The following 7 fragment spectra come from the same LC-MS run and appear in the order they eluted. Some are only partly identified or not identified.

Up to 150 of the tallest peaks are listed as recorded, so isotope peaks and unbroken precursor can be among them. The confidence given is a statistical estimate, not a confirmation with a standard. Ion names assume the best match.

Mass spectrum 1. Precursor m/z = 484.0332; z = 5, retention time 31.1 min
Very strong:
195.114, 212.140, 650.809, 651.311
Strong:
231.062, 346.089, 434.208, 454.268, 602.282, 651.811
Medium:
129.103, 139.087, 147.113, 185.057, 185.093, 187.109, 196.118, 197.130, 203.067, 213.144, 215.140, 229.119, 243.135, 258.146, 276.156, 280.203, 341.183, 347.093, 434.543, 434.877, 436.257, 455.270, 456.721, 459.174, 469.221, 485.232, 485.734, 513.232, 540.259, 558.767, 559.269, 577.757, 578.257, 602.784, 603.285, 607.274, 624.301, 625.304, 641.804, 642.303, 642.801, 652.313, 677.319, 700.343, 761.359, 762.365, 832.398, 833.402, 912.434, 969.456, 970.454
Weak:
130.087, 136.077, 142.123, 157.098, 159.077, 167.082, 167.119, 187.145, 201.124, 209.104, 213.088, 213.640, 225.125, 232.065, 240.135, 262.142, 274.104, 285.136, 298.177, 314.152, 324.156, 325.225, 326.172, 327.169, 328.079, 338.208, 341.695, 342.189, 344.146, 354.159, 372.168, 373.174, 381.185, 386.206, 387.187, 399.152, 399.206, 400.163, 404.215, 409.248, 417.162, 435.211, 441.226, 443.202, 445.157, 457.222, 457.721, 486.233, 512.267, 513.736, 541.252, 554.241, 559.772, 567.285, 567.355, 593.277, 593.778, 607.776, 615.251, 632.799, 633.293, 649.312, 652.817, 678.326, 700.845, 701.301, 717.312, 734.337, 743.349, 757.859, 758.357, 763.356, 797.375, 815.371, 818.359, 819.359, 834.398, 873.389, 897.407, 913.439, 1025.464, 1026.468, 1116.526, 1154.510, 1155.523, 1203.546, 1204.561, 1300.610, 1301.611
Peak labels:
- 147.113: y1
- 276.156: y2
- 404.215: y3
- 567.285: y4
- 624.301: y5
- 761.359: y6
- 381.185: y6(2+)
- 832.398: y7
- 969.456: y8
- 602.282: y10(2+)
- 434.208: y11(3+)
- 700.343: y12(2+)
- 757.859: y13(2+)
- 815.371: y14(2+)
- 1116.526: b9
- 558.767: b9(2+)
- 1300.610: b11
- 650.809: b11(2+)
- 129.103: y1-H2O
- 130.087: y1-NH3
- 258.146: y2-H2O
- 386.206: y3-H2O
- 387.187: y3-NH3
- 607.274: y5-NH3
- 743.349: y6-H2O
- 593.277: y10-H2O(2+)
- 443.202: b7-NH3(2+)
- 641.804: b11-H2O(2+)
- 642.303: b11-NH3(2+)
- 344.146: internal IDD
- 346.089: internal DDD
- 354.159: internal SFH-H2O
- 372.168: internal SFH
- 445.157: internal DDDV
- 459.174: internal IDDD
- 469.221: internal PSFH
- 540.259: internal PSFHA
- 677.319: internal PSFHAH
- 136.077: Y immonium
- 347.093: internal DDD 13C
- 434.543: y11(3+) 13C
- 434.877: y11(3+) 13C2
- 435.211: y11(3+) 13C3
- 559.269: b9(2+) 13C
- 559.772: b9(2+) 13C2
- 593.778: y10-H2O(2+) 13C
- 602.784: y10(2+) 13C
- 603.285: y10(2+) 13C2
- 625.304: y5 13C
- 642.801: b11-NH3(2+) 13C
- 651.311: b11(2+) 13C
- 651.811: b11(2+) 13C2
- 652.313: b11(2+) 13C3
- 678.326: internal PSFHAH 13C
- 700.845: y12(2+) 13C
- 758.357: y13(2+) 13C
- 762.365: y6 13C
- 833.402: y7 13C
- 834.398: y7 13C2
- 970.454: y8 13C
- 1301.611: b11 13C
Suggested sequence: (cam)-KMEIIDDDVPSFHAHGYQEK
Posterior probability: 0.45
Other candidates: KM(cam)EIIDDDVPSFHAHGYQEK - 0.15

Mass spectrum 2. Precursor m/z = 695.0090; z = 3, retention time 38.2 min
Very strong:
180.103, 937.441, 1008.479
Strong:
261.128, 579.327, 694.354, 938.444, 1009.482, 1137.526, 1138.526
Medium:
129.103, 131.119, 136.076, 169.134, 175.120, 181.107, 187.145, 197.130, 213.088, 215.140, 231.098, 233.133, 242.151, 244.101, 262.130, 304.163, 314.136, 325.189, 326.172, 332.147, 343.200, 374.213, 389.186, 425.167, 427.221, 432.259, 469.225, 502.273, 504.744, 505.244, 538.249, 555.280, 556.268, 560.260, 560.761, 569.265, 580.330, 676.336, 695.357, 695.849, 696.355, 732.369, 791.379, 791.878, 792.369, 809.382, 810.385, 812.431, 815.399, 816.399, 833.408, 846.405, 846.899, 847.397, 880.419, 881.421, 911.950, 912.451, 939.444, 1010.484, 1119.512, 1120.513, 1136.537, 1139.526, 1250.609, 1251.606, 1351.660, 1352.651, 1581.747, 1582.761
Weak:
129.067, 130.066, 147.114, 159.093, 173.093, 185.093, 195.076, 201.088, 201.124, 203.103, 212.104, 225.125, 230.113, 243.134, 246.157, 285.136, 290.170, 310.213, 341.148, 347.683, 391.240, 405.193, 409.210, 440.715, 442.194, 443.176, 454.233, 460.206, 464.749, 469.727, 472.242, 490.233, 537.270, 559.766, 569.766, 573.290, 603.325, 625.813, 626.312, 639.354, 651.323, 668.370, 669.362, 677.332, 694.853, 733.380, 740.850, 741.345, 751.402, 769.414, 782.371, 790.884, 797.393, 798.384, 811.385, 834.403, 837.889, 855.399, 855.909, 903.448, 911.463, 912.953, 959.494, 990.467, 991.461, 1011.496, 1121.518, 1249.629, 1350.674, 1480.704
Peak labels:
- 175.120: y1
- 304.163: y2
- 432.259: y3
- 579.327: y4
- 290.170: y4(2+)
- 347.683: y5(2+)
- 809.382: y6
- 405.193: y6(2+)
- 880.419: y7
- 440.715: y7(2+)
- 937.441: y8
- 469.225: y8(2+)
- 1008.479: y9
- 504.744: y9(2+)
- 1137.526: y10
- 569.265: y10(2+)
- 1250.609: y11
- 625.813: y11(2+)
- 1351.660: y12
- 676.336: y12(2+)
- 1480.704: y13
- 740.850: y13(2+)
- 1581.747: y14
- 791.379: y14(2+)
- 855.399: y15(2+)
- 911.950: y16(2+)
- 261.128: b2
- 374.213: b3
- 502.273: b4
- 603.325: b5
- 732.369: b6
- 833.408: b7
- 990.467: y9-H2O
- 991.461: y9-NH3
- 1119.512: y10-H2O
- 560.260: y10-H2O(2+)
- 782.371: y14-H2O(2+)
- 846.405: y15-H2O(2+)
- 846.899: y15-NH3(2+)
- 197.130: b2-CH4SO
- 310.213: b3-CH4SO
- 769.414: b7-CH4SO
- 815.399: b7-H2O
- 233.133: a2
- 129.067: internal AG
- 173.093: internal Q(deam)A-CO
- 187.145: internal TI-CO
- 201.088: internal Q(deam)A
- 203.103: internal TE-CO
- 212.104: internal QT-H2O
- 213.088: internal TE-H2O
- 215.140: internal TI
- 230.113: internal QT
- 231.098: internal TE
- 242.151: internal LQ
- 243.134: internal IQ(deam)
- 314.136: internal TET-H2O
- 325.189: internal LQT-H2O
- 332.147: internal TET
- 343.200: internal LQT
- 389.186: internal M(ox)LQ
- 460.206: internal QTET
- 472.242: internal LQTE
- 490.233: internal M(ox)LQT
- 262.130: b2 13C
- 469.727: y8(2+) 13C
- 505.244: y9(2+) 13C
- 560.761: y10-H2O(2+) 13C
- 569.766: y10(2+) 13C
- 580.330: y4 13C
- 626.312: y11(2+) 13C
- 741.345: y13(2+) 13C
- 791.878: y14(2+) 13C
- 810.385: y6 13C
- 811.385: y6 13C2
- 816.399: b7-H2O 13C
- 847.397: y15-NH3(2+) 13C
- 881.421: y7 13C
- 912.451: y16(2+) 13C
- 912.953: y16(2+) 13C2
- 938.444: y8 13C
- 939.444: y8 13C2
- 1009.482: y9 13C
- 1010.484: y9 13C2
- 1011.496: y9 13C3
- 1120.513: y10-H2O 13C
- 1121.518: y10-H2O 13C2
- 1138.526: y10 13C
- 1139.526: y10 13C2
- 1251.606: y11 13C
- 1582.761: y14 13C
Suggested sequence: LM(ox)LQTETIQ(deam)AGADDFKER
Posterior probability: 0.99
Error: +5.4 ppm
Backbone bonds with an ion: 16 of 17
Organism: Homo sapiens
Residues the ladder does not order: L1-M2

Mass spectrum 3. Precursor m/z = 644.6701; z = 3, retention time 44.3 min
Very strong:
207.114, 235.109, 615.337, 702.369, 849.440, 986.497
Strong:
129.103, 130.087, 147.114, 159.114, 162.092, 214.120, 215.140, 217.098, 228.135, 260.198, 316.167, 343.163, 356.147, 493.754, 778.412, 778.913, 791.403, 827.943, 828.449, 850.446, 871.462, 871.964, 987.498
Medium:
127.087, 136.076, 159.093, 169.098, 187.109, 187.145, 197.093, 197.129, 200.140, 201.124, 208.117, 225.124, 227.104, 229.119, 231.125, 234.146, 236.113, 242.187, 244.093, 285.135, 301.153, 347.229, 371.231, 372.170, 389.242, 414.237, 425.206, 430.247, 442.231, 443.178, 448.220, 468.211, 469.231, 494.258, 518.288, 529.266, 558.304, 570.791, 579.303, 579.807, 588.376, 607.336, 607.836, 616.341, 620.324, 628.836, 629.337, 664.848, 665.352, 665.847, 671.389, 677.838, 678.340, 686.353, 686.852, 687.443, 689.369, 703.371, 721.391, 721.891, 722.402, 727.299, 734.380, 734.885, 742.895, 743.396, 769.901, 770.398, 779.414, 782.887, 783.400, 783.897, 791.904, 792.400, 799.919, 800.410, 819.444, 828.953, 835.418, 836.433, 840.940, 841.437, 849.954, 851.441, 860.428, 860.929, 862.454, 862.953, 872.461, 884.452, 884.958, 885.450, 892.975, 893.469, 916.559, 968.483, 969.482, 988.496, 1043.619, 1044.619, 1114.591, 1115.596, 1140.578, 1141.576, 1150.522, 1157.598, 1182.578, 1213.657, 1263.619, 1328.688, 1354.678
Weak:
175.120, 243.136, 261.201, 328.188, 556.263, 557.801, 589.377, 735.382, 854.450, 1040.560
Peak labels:
- 147.114: y1
- 260.198: y2
- 389.242: y3
- 518.288: y4
- 615.337: y5
- 702.369: y6
- 849.440: y7
- 986.497: y8
- 493.754: y8(2+)
- 1157.598: y9
- 579.303: y9(2+)
- 628.836: y10(2+)
- 686.353: y11(2+)
- 742.895: y12(2+)
- 799.919: y13(2+)
- 892.975: y15(2+)
- 235.109: b2
- 448.220: b4
- 129.103: y1-H2O
- 130.087: y1-NH3
- 242.187: y2-H2O
- 371.231: y3-H2O
- 968.483: y8-H2O
- 1140.578: y9-NH3
- 570.791: y9-NH3(2+)
- 620.324: y10-NH3(2+)
- 1354.678: y11-NH3
- 677.838: y11-NH3(2+)
- 734.380: y12-NH3(2+)
- 791.403: y13-NH3(2+)
- 840.940: y14-NH3(2+)
- 217.098: b2-H2O
- 316.167: b3-H2O
- 884.452: b15-H2O(2+)
- 207.114: a2
- 159.114: internal SV-CO
- 169.098: internal SV-H2O
- 187.109: internal SV
- 200.140: internal NL-CO
- 201.124: internal LD-CO
- 214.120: internal VN
- 215.140: internal EL-CO
- 225.124: internal EL-H2O
- 227.104: internal PE
- 228.135: internal NL
- 229.119: internal LD
- 243.136: internal EL
- 285.135: internal HF
- 301.153: internal SVN
- 328.188: internal LDV
- 343.163: internal NLD
- 356.147: internal PEE
- 372.170: internal HFS
- 414.237: internal SVNL
- 442.231: internal VNLD
- 443.178: internal SPEE
- 469.231: internal PEEL
- 208.117: a2 13C
- 236.113: b2 13C
- 261.201: y2 13C
- 494.258: y8(2+) 13C
- 579.807: y9(2+) 13C
- 616.341: y5 13C
- 629.337: y10(2+) 13C
- 678.340: y11-NH3(2+) 13C
- 686.852: y11(2+) 13C
- 703.371: y6 13C
- 734.885: y12-NH3(2+) 13C
- 735.382: y12-NH3(2+) 13C2
- 743.396: y12(2+) 13C
- 791.904: y13-NH3(2+) 13C
- 792.400: y13-NH3(2+) 13C2
- 841.437: y14-NH3(2+) 13C
- 850.446: y7 13C
- 884.958: b15-H2O(2+) 13C
- 893.469: y15(2+) 13C
- 969.482: y8-H2O 13C
- 987.498: y8 13C
- 988.496: y8 13C2
- 1141.576: y9-NH3 13C
Suggested sequence: FSVNLDVK(carb)HFSPEELK
Posterior probability: 0.90
Error: +5.0 ppm
Backbone bonds with an ion: 15 of 15
Organism: Homo sapiens
Residues the ladder does not order: none

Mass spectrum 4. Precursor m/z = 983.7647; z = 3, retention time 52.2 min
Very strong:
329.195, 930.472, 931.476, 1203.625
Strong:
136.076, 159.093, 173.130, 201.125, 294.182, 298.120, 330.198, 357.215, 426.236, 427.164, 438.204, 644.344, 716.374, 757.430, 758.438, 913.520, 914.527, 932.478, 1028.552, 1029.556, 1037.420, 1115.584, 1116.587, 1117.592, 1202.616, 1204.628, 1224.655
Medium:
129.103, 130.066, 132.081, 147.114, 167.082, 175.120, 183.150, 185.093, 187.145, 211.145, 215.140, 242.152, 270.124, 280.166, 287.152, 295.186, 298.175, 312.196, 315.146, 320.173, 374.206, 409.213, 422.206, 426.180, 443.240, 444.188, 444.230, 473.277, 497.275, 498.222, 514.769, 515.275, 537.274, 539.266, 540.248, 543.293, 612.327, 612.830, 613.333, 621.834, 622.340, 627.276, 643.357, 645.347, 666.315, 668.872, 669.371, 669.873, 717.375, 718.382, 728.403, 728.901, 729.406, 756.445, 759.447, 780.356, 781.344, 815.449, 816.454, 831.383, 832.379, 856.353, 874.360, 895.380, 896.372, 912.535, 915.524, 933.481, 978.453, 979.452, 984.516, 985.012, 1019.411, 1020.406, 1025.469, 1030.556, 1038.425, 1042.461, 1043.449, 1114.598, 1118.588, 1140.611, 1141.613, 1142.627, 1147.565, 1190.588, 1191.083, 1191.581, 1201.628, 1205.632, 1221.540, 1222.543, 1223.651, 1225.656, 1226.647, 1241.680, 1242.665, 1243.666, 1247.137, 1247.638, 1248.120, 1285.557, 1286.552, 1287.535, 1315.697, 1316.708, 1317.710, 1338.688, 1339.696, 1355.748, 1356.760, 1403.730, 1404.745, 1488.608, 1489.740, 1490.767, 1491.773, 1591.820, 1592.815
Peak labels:
- 147.114: y1
- 438.204: y4
- 537.274: y5
- 666.315: y6
- 781.344: y7
- 895.380: y8
- 1042.461: y9
- 1285.557: y11
- 315.146: b2
- 444.188: b3
- 874.360: b7
- 1037.420: b8
- 129.103: y1-H2O
- 374.206: y4-CH4SO
- 473.277: y5-CH4SO
- 831.383: y8-CH4SO
- 978.453: y9-CH4SO
- 298.120: b2-NH3
- 426.180: b3-H2O
- 427.164: b3-NH3
- 539.266: b4-H2O
- 540.248: b4-NH3
- 627.276: b5-NH3
- 856.353: b7-H2O
- 1019.411: b8-H2O
- 287.152: a2
- 280.166: internal PSL-H2O
- 298.175: internal PSL
- 426.236: internal PSLQ
- 444.230: internal LQAM
- 497.275: internal PSLQA
- 136.076: Y immonium
- 159.093: W immonium
- 979.452: y9-CH4SO 13C
- 1020.406: b8-H2O 13C
- 1038.425: b8 13C
- 1286.552: y11 13C
Suggested sequence: QWEISDDYPSLQAMGWFNN(deam)EVGSM(ox)K
Posterior probability: 0.95
Error: +3.0 ppm
Backbone bonds with an ion: 12 of 24
Organism: Homo sapiens
Residues the ladder does not order: Q1-W2, I4-D7, P9-M14, G15-W16, G22-M24

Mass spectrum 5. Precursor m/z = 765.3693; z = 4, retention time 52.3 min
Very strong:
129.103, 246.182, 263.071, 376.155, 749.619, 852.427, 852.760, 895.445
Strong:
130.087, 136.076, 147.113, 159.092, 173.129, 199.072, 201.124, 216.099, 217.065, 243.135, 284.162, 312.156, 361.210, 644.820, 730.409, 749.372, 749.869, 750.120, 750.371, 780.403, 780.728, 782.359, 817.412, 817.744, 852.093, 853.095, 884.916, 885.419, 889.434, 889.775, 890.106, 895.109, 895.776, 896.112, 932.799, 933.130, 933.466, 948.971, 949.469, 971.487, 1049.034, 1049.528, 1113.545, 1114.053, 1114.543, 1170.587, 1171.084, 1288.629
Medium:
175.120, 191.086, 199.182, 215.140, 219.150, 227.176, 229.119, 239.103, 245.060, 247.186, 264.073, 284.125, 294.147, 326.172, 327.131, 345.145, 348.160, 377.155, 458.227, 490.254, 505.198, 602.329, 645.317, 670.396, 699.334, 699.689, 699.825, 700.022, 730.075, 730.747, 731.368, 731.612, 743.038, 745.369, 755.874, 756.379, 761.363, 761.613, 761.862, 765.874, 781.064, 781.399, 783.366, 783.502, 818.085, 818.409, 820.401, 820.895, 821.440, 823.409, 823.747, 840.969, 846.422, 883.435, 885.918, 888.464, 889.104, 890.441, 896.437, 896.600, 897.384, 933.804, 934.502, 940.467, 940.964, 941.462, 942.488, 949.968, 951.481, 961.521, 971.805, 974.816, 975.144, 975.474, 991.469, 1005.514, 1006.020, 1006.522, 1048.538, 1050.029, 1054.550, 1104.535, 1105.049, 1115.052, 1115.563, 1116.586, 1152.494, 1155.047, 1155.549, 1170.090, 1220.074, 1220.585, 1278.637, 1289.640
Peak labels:
- 147.113: y1
- 246.182: y2
- 361.210: y3
- 490.254: y4
- 782.359: y6
- 897.384: y7
- 699.334: y12(2+)
- 755.874: y13(2+)
- 820.401: y14(2+)
- 884.916: y15(2+)
- 948.971: y16(2+)
- 1005.514: y17(2+)
- 1049.034: y18(2+)
- 699.689: y18(3+)
- 1113.545: y19(2+)
- 1170.090: y20(2+)
- 780.403: y20(3+)
- 852.093: y22(3+)
- 895.109: y23(3+)
- 932.799: y24(3+)
- 263.071: b2
- 376.155: b3
- 505.198: b4
- 129.103: y1-H2O
- 130.087: y1-NH3
- 940.467: y16-NH3(2+)
- 1104.535: y19-H2O(2+)
- 199.072: b2-CH4SO
- 245.060: b2-H2O
- 312.156: b3-CH4SO
- 348.160: a3
- 749.372: precursor-CH4SO(4+)
- 458.227: internal LESQ
- 136.076: Y immonium
- 247.186: y2 13C
- 264.073: b2 13C
- 377.155: b3 13C
- 700.022: y18(3+) 13C
- 749.619: precursor-CH4SO(4+) 13C
- 749.869: precursor-CH4SO(4+) 13C2
- 750.120: precursor-CH4SO(4+) 13C3
- 756.379: y13(2+) 13C
- 783.366: y6 13C
- 852.427: y22(3+) 13C
- 852.760: y22(3+) 13C2
- 853.095: y22(3+) 13C3
- 885.419: y15(2+) 13C
- 885.918: y15(2+) 13C2
- 895.445: y23(3+) 13C
- 895.776: y23(3+) 13C2
- 896.112: y23(3+) 13C3
- 933.130: y24(3+) 13C
- 933.466: y24(3+) 13C2
- 933.804: y24(3+) 13C3
- 940.964: y16-NH3(2+) 13C
- 941.462: y16-NH3(2+) 13C2
- 949.469: y16(2+) 13C
- 949.968: y16(2+) 13C2
- 1006.020: y17(2+) 13C
- 1006.522: y17(2+) 13C2
- 1049.528: y18(2+) 13C
- 1050.029: y18(2+) 13C2
- 1114.053: y19(2+) 13C
- 1170.587: y20(2+) 13C
- 1171.084: y20(2+) 13C2
Suggested sequence: M(ox)DLESQIESLKEELGSLSRN(deam)YEEDVK
Posterior probability: 0.98
Error: +4.7 ppm
Backbone bonds with an ion: 18 of 25
Organism: Homo sapiens
Residues the ladder does not order: M1-D2, S5-Q6, G15-R19, Y21-E22

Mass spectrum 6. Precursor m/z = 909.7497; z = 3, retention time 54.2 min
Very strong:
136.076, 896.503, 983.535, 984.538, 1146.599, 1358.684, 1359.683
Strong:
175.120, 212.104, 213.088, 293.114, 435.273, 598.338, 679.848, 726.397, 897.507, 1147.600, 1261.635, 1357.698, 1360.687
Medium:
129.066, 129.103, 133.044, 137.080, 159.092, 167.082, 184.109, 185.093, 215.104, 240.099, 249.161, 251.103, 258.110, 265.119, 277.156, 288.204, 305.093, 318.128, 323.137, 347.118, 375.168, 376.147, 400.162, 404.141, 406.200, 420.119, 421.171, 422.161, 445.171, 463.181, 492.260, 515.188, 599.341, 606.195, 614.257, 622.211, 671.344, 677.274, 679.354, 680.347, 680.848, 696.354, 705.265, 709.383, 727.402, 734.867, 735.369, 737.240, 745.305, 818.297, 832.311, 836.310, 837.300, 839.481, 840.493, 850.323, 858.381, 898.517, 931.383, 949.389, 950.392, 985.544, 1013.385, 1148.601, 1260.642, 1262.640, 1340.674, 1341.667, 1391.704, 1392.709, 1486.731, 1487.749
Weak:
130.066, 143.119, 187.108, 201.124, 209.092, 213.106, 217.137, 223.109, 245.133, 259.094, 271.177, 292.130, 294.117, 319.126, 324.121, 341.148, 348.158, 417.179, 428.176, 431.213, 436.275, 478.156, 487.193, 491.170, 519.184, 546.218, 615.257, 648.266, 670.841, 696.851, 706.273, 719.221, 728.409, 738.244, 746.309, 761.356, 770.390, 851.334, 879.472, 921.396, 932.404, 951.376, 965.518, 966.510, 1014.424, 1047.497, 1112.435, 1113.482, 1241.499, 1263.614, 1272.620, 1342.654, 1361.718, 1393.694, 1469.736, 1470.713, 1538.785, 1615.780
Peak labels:
- 175.120: y1
- 288.204: y2
- 435.273: y3
- 598.338: y4
- 726.397: y5
- 839.481: y6
- 896.503: y7
- 983.535: y8
- 1146.599: y9
- 1261.635: y10
- 1358.684: y11
- 679.848: y11(2+)
- 1486.731: y12
- 1615.780: y13
- 215.104: b2
- 519.184: b5
- 705.265: b6
- 836.310: b7
- 949.389: b8
- 1241.499: b10
- 271.177: y2-NH3
- 879.472: y7-NH3
- 965.518: y8-H2O
- 966.510: y8-NH3
- 1340.674: y11-H2O
- 670.841: y11-H2O(2+)
- 734.867: y12-H2O(2+)
- 341.148: b4-H2O
- 818.297: b7-H2O
- 931.383: b8-H2O
- 187.108: a2
- 677.274: a6
- 921.396: a8
- 185.093: internal PN(deam)-CO
- 213.088: internal PN(deam)
- 217.137: internal ML-CO
- 223.109: internal YS-CO
- 240.099: internal EQ-H2O
- 245.133: internal ML
- 249.161: internal LY-CO
- 251.103: internal YS
- 258.110: internal EQ
- 265.119: internal YE-CO
- 277.156: internal LY
- 292.130: internal QY
- 293.114: internal YE
- 305.093: internal SGC(cam)
- 318.128: internal WM
- 319.126: internal C(cam)W-CO
- 347.118: internal C(cam)W
- 404.141: internal GC(cam)W
- 406.200: internal LYE
- 420.119: internal DSGC(cam)
- 421.171: internal YEQ
- 431.213: internal WML
- 463.181: internal PN(deam)YS
- 491.170: internal SGC(cam)W
- 133.044: C(cam) immonium
- 136.076: Y immonium
- 159.092: W immonium
- 137.080: Y immonium 13C
- 294.117: internal YE 13C
- 436.275: y3 13C
- 599.341: y4 13C
- 671.344: y11-H2O(2+) 13C
- 680.347: y11(2+) 13C
- 680.848: y11(2+) 13C2
- 706.273: b6 13C
- 727.402: y5 13C
- 728.409: y5 13C2
- 735.369: y12-H2O(2+) 13C
- 897.507: y7 13C
- 898.517: y7 13C2
- 950.392: b8 13C
- 984.538: y8 13C
- 985.544: y8 13C2
- 1147.600: y9 13C
- 1148.601: y9 13C2
- 1262.640: y10 13C
- 1341.667: y11-H2O 13C
- 1359.683: y11 13C
- 1360.687: y11 13C2
Suggested sequence: VDSGC(cam)WMLYEQPN(deam)YSGLQYFLR
Posterior probability: 0.60
Other candidates: VDSGC(cam)WMLYEQ(deam)PNYSGLQYFLR - 0.35
Organism: Homo sapiens

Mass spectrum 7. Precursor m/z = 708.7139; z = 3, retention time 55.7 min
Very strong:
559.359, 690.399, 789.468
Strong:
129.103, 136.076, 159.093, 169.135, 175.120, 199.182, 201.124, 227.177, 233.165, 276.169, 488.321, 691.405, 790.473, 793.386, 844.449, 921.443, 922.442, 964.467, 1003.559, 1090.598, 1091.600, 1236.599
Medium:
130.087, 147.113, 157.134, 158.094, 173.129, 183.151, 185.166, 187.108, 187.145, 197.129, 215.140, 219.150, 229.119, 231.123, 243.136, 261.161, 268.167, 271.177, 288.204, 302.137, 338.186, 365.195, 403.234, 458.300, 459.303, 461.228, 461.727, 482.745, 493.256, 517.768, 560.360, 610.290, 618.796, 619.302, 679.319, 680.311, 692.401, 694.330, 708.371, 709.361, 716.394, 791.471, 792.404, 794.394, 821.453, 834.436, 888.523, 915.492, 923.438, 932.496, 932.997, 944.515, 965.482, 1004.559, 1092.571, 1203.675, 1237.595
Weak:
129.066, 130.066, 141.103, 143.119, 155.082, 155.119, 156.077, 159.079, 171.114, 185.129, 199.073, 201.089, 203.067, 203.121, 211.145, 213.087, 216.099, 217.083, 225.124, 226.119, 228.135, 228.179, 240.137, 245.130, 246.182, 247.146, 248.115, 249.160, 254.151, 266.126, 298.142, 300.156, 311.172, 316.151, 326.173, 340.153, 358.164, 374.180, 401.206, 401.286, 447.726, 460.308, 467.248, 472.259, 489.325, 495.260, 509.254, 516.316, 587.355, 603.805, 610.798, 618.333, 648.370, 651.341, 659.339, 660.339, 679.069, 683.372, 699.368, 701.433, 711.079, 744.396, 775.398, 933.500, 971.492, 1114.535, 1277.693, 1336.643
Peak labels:
- 175.120: y1
- 288.204: y2
- 401.286: y3
- 488.321: y4
- 559.359: y5
- 690.399: y6
- 789.468: y7
- 1003.559: y9
- 1090.598: y10
- 1203.675: y11
- 228.135: b2
- 365.195: b3
- 493.256: b4
- 679.319: b6
- 792.404: b7
- 921.443: b8
- 461.228: b8(2+)
- 517.768: b9(2+)
- 1236.599: b11
- 618.796: b11(2+)
- 158.094: y1-NH3
- 271.177: y2-NH3
- 509.254: b9-NH3(2+)
- 610.290: b11-NH3(2+)
- 157.134: internal AL-CO
- 159.079: internal AS
- 173.129: internal IS-CO
- 185.129: internal AL
- 199.182: internal LL-CO
- 201.124: internal IS
- 203.067: internal SD
- 215.140: internal LQ(deam)-CO
- 227.177: internal LL
- 243.136: internal LQ(deam)
- 266.126: internal QH
- 298.142: internal ISD-H2O
- 300.156: internal DAL
- 302.137: internal SDV
- 316.151: internal ISD
- 401.206: internal SDVV
- 228.179: internal LL 13C
- 461.727: b8(2+) 13C
- 489.325: y4 13C
- 560.360: y5 13C
- 619.302: b11(2+) 13C
- 691.405: y6 13C
- 790.473: y7 13C
- 791.471: y7 13C2
- 922.442: b8 13C
- 923.438: b8 13C2
- 1004.559: y9 13C
- 1091.600: y10 13C
- 1237.595: b11 13C
Suggested sequence: VQHQDALQ(deam)ISDVVMASLLR
Posterior probability: 0.90
Error: +7.2 ppm
Backbone bonds with an ion: 16 of 18
Organism: Homo sapiens
Residues the ladder does not order: V1-Q2, D5-A6

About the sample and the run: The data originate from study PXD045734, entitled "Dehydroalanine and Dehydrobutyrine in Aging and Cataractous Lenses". This sample is of Homo sapiens origin. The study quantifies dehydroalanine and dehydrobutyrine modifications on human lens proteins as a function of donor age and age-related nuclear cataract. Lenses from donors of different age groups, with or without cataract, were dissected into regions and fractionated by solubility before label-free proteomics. Peptides were produced with trypsin as the protease. Fragmentation by HCD; spectra measured on Q Exactive.